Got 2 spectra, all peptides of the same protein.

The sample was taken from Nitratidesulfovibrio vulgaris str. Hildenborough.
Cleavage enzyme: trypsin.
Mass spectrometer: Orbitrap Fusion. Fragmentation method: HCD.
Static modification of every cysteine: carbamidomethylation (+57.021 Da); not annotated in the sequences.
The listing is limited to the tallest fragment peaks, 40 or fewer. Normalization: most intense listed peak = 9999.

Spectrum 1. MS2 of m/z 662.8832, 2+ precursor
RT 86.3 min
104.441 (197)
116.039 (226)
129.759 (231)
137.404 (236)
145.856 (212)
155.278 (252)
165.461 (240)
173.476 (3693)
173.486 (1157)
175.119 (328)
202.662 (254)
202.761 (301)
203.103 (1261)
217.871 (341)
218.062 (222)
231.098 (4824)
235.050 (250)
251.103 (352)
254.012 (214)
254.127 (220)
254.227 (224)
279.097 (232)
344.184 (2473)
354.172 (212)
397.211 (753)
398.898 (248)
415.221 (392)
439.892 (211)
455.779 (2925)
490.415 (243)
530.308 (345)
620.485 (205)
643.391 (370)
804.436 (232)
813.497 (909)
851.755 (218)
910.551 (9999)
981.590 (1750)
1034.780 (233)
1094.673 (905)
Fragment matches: y1 = 175.119, y4 = 530.308, y5 = 643.391, y7 = 813.497, y8 = 910.551, y8^2 = 455.779, y9 = 981.590, y10 = 1094.673, b2 = 231.098, b3 = 344.184, b4 = 415.221, b4-18 = 397.211, a2 = 203.103
Plausible peptides:
* TELAPGLLQNLR | 99%

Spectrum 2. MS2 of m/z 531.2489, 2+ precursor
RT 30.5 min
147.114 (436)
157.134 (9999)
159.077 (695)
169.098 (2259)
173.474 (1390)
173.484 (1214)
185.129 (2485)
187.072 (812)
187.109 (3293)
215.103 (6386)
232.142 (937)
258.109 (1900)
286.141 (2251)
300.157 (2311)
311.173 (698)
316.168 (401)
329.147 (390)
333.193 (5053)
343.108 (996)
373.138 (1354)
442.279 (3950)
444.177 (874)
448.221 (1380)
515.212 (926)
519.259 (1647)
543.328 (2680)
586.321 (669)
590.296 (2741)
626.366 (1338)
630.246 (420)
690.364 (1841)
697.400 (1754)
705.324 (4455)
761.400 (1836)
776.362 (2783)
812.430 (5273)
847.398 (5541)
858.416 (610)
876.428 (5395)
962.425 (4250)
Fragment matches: y1 = 147.114, y2 = 333.193, y3 = 448.221, y4 = 519.259, y5 = 590.296, y6 = 705.324, y7 = 776.362, y8 = 847.398, y9 = 962.425, b2 = 215.103, b3 = 286.141, y2-17 = 316.168, a2 = 187.109, int(DA-28) = 159.077, int(DA) = 187.072, int(DAA) = 258.109, int(AADA) = 329.147, int(DAAD) = 373.138
Plausible peptides:
* VDAADAADWK | 99%
Apparently also in the isolation window: AIDAM[Oxidation]TPIGR [z=2] - b2 = 185.129, y2 = 232.142, b3 = 300.157, y4 = 442.279, y5 = 543.328, y6 = 690.364, y7 = 761.400, y8 = 876.428

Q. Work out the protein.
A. Phenylalanine--tRNA ligase beta subunit (pheT, Q728S0).

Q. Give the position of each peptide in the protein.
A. VDAADAADWK (438-447), TELAPGLLQNLR (552-563).

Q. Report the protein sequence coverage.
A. Residues covered: 22; residues in the protein: 798; coverage: 3%.